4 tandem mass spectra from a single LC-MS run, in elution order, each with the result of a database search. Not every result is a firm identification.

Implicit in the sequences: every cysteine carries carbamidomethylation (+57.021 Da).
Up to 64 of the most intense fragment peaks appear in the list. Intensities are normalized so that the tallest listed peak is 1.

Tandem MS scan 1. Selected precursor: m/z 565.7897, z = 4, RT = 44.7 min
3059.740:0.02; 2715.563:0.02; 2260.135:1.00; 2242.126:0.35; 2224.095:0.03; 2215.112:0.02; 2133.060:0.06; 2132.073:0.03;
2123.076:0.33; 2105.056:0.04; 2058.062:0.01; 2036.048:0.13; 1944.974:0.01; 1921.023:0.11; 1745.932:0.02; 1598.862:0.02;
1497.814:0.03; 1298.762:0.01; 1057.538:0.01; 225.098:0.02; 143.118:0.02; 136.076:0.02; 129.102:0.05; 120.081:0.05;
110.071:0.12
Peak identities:
1298.762 y11+
1921.023 y17+
2036.048 y18+ +D
2123.076 y19+ +S
225.098 b2+ +HS
1057.538 b19++
1497.814 y13-NH3+
1598.862 y14-NH3+
1745.932 y15-NH3+
2105.056 y19-H2O+
2260.135 p+
110.071 immonium H
120.081 immonium F
Candidate: HSDGTFTSELSRLREGARLQ
P(correct): 90%
Mass error: -2.6 ppm; Intensity explained: 75%; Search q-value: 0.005

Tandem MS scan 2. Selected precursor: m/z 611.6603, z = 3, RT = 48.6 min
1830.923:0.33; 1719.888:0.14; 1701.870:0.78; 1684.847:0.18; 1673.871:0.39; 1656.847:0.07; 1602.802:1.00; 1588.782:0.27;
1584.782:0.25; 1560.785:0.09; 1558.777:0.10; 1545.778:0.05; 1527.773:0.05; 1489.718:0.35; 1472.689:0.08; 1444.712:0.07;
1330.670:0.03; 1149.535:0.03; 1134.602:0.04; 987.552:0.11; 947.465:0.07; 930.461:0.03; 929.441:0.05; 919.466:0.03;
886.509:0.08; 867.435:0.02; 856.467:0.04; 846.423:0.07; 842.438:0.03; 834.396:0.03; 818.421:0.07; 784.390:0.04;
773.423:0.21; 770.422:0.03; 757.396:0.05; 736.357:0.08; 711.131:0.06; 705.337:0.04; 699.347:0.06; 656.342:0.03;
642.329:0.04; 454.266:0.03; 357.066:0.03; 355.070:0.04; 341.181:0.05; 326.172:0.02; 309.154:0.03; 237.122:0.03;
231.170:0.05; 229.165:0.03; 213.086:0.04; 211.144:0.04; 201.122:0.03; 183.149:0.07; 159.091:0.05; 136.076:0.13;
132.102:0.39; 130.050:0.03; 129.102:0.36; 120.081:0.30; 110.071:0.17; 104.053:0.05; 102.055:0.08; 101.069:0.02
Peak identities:
132.102 y1+ +I
231.170 y2+ +V
773.423 y7+
886.509 y8+ +I
987.552 y9+ +T
1719.888 y15+
211.144 b2+ +LP
326.172 b3+ +D
454.266 b4+ +K
699.347 b6+ +NM
846.423 b7+ +F
947.465 b8+ +T
1545.778 b13+
1602.802 b14+ +G
1701.870 b15+ +V
1527.773 b13-H2O+
1584.782 b14-H2O+
1684.847 b15-NH3+
842.438 b15-H2O++
183.149 a2+
818.421 a7+
919.466 a8+
1673.871 a15+
213.086 int. PD
341.181 int. PDK
104.053 immonium M
120.081 immonium F
Candidate: LPDKNMFTINRNTGVI
P(correct): 99%
Mass error: -1.3 ppm; Intensity explained: 60%; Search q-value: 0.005

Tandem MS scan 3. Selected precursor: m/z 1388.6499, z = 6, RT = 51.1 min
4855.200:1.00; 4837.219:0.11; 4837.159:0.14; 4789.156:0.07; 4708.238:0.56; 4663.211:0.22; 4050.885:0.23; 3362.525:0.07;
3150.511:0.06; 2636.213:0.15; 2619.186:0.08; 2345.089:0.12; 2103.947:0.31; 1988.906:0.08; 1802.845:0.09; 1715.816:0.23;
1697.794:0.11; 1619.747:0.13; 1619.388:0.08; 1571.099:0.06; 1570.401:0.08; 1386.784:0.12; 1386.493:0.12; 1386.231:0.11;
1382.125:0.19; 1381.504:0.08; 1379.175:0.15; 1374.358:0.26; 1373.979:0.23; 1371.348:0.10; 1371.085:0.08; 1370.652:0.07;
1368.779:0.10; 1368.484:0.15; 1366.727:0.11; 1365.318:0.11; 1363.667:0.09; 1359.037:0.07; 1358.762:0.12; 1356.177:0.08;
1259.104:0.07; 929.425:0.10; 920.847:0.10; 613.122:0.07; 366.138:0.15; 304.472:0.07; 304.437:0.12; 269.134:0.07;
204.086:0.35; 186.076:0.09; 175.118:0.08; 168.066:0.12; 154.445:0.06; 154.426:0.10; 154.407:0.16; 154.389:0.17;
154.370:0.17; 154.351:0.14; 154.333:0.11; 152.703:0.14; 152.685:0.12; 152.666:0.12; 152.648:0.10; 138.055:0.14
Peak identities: no assignments
Candidate: unassigned

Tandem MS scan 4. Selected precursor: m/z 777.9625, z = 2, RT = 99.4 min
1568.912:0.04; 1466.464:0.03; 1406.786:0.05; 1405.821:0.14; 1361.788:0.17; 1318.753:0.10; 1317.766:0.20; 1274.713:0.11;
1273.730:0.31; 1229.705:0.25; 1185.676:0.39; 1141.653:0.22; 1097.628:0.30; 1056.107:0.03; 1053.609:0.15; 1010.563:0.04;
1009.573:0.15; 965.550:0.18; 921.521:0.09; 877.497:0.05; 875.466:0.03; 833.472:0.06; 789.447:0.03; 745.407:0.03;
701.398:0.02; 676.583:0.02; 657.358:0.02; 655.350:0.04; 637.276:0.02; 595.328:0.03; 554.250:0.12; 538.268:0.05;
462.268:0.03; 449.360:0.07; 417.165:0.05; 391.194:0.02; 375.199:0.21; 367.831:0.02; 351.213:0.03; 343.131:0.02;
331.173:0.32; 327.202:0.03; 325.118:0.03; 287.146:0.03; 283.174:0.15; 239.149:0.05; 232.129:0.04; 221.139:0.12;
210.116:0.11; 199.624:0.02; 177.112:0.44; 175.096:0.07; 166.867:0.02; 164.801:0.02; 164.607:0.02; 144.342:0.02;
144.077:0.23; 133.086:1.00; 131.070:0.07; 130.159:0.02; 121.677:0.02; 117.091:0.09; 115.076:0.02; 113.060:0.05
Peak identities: no assignments
Candidate: none found

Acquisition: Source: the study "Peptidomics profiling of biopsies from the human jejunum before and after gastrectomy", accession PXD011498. The biological material was derived from Homo sapiens. No protease digestion was performed before the peptides were measured. MS used: Q Exactive.